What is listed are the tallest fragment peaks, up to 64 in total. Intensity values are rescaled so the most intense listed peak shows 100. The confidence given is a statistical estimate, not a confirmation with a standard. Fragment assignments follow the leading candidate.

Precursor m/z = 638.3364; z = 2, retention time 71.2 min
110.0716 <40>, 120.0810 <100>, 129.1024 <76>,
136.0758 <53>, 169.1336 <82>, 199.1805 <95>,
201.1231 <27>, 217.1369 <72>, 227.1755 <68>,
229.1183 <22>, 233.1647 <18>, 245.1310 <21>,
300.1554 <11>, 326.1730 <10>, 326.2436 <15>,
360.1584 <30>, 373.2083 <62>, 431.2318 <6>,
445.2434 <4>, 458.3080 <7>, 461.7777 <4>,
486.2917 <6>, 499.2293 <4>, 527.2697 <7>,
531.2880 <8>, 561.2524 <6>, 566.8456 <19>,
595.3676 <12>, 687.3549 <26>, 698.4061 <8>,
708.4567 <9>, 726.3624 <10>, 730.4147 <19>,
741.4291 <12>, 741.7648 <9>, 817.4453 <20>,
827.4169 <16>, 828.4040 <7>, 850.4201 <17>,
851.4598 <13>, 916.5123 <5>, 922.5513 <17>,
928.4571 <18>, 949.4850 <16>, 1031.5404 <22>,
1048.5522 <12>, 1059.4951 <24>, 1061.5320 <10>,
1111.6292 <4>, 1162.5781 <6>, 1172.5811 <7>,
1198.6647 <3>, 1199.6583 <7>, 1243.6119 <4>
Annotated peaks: 120.0810 [imm. F], 129.1024 [y1-H2O+], 217.1369 [a2+], 373.2083 [y3+], 360.1584 [b3+], 1031.5404 [y9+], 245.1310 [b2+], 817.4453 [y7+], 730.4147 [y6+], 486.2917 [y4+], 431.2318 [internal VSPF], 1162.5781 [y10+], 916.5123 [y8+], 445.2434 [internal SPFL]
Match: LMDVSPFLPEK (99%)
Modified residues: none; Chemical formula: C59H94N12O17S; Monoisotopic mass: 1274.6581 Da; Error: +0.1 ppm; Cleavages seen: 7 of 10; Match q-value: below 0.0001; Source protein: Microtubule cross-linking factor 1 (Mtcl1, Q3UHU5); Measured neutral mass: 1274.658 Da; Residues the ladder does not order: P6-F7, P9-K11
Another precursor seems to contribute: LLVVYPWTQR/2 at m/z 637.87, with 227.1755 [b2+], 326.2436 [b3+], 687.3549 [y5+], 850.4201 [y6+], 949.4850 [y7+], 1048.5522 [y8+]

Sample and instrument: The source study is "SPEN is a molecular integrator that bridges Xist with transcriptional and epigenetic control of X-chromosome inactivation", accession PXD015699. The material is from Mus musculus. Cleavage enzyme: trypsin. Data were collected with HCD fragmentation on Q Exactive HF-X.